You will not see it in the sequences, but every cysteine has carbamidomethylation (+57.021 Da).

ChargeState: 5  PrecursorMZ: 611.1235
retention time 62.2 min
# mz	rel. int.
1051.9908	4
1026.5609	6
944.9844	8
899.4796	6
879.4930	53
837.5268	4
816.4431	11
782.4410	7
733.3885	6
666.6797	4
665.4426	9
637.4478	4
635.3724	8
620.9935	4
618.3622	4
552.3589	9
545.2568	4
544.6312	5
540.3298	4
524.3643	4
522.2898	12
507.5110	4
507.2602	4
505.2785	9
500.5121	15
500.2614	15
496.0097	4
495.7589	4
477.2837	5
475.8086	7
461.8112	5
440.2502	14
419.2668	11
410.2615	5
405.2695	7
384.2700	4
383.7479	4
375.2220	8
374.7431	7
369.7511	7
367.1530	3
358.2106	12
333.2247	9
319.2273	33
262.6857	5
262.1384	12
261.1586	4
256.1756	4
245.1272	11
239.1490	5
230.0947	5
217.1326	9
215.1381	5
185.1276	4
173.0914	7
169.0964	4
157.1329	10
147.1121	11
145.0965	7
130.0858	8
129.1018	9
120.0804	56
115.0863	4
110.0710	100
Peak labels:
- y(1) +K, 147.1121
- y(2) +D, 262.1384
- y(3) +L, 375.2220
- y(4) +F, 522.2898
- y(5) +L, 635.3724
- y(6) +F, 782.4410
- y(7) +P, 879.4930
- y(7)²⁺, 440.2502
- y(8) +F, 1026.5609
- b(2) +VR, 256.1756
- b(3) +K, 384.2700
- b(5) +PA, 552.3589
- b(6) +L, 665.4426
- b(6)²⁺, 333.2247
- b(7)²⁺ +T, 383.7479
- b(8) +A, 837.5268
- b(8)²⁺, 419.2668
- b(9)²⁺ +I, 475.8086
- b(10)²⁺ +E, 540.3298
- b(16)²⁺, 816.4431
- b(16)³⁺, 544.6312
- b(18)²⁺ +PC, 944.9844
- y(1)-H2O, 129.1018
- y(1)-NH3, 130.0858
- b(2)-NH3, 239.1490
- b(2)-NH3²⁺, 120.0804
- b(7)-H2O²⁺, 374.7431
- b(8)-H2O²⁺, 410.2615
- a(5), 524.3643
- a(6), 637.4478
- internal TA-CO, 145.0965
- internal AL-CO, 157.1329
- internal PA, 169.0964
- internal TA, 173.0914
- internal AL, 185.1276
- internal LT, 215.1381
- internal FP-CO, 217.1326
- internal FP, 245.1272
- internal FL, 261.1586
- internal PFL, 358.2106
- internal FPFL, 505.2785
- internal PFLFL, 618.3622
- internal PFLFLD, 733.3885
- immonium H, 110.0710
Candidate: VRKPALTAIEGTAHGEPCHFPFLFLDK
Assignment confidence: confident
Elemental formula: C141H215N37O37S | Source protein: Protein sel-1 homolog 1 (SEL1L, Q9UBV2) | Position in protein: 110-136 | Species: Homo sapiens

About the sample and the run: The sample is from Homo sapiens. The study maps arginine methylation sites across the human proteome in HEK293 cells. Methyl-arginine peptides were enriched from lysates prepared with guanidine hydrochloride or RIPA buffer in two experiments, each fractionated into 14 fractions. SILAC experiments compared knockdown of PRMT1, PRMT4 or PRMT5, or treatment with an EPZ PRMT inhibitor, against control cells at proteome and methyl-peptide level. Digestion of the proteins employed trypsin. How were the ions fragmented? By HCD.